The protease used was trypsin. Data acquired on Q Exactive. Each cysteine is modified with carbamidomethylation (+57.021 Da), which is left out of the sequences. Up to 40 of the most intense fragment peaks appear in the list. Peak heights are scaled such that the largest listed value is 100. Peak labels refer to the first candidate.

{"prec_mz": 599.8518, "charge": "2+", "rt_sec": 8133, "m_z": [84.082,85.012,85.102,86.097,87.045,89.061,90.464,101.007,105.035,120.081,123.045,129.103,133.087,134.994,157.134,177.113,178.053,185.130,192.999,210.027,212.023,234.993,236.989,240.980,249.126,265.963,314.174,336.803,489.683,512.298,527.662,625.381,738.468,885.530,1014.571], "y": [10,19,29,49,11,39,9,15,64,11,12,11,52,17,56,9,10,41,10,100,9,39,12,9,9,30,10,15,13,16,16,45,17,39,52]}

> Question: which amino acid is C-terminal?
It is arginine (R).

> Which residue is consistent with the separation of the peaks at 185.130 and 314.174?
Gap 129.044: glutamate (E), residue mass 129.043.

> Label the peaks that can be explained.
y4+ 512.298
y5+ +L 625.381
y6+ +L 738.468
y7+ +F 885.530
y8+ +E 1014.571
b2+ +AL 185.130
b3+ +E 314.174
a2+ 157.134
imm L/I 86.097
imm F 120.081

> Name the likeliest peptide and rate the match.
ALEFLLSHLR (0.99)

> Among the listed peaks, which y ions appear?
y4, y5, y6, y7 and y8.

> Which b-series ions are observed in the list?
b2 and b3.

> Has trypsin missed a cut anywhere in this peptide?
No missed sites.

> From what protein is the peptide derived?
40S ribosomal protein S12 (Tc00.1047053503395.50, Q4CSL1, Trypanosoma cruzi), residues 132 to 141.